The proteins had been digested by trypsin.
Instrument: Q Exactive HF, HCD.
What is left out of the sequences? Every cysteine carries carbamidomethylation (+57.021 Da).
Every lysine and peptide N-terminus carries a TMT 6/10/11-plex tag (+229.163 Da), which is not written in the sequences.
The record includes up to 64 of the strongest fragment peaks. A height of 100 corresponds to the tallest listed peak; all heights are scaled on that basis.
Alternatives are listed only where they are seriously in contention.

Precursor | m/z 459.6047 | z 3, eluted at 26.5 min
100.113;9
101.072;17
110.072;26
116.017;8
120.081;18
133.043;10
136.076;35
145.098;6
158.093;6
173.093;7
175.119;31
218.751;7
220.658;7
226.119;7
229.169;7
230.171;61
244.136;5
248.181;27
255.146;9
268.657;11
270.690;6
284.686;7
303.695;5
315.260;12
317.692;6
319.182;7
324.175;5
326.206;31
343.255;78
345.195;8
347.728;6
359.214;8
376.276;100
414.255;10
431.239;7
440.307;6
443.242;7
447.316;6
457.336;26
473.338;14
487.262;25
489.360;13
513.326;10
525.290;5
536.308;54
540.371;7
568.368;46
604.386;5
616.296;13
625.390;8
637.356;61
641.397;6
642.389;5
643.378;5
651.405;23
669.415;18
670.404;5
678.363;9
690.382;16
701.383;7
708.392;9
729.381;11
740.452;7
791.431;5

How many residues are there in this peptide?
8 residues long.

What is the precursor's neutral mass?
Computed: 1375.792 Da. Method: (m/z − 1.00728) × 3.

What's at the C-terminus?
Lysine [K].

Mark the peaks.
376.276 -> y1, 536.308 -> y2, 268.657 -> y2++, 637.356 -> y3, 319.182 -> y3++, 708.392 -> y4, 343.255 -> b1, 440.307 -> b2, 568.368 -> b3, 669.415 -> b4, 740.452 -> b5, 690.382 -> y4-H2O, 791.431 -> y5-H2O, 651.405 -> b4-H2O, 315.260 -> a1, 540.371 -> a3, 145.098 -> int TA-CO, 173.093 -> int TA, 226.119 -> int PQ, 101.072 -> Q immonium, 133.043 -> C(cam) immonium, 230.171 -> intact tag

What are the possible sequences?
LPQTATCK (confidence 99%)

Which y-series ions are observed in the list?
y1, y2, y3 and y4.

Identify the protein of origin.
Complement C2 (Q7TP05), residues 961 to 968; number of other genes with the same peptide: 1.

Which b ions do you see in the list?
b1, b2, b3, b4 and b5.

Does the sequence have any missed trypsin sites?
Zero missed sites.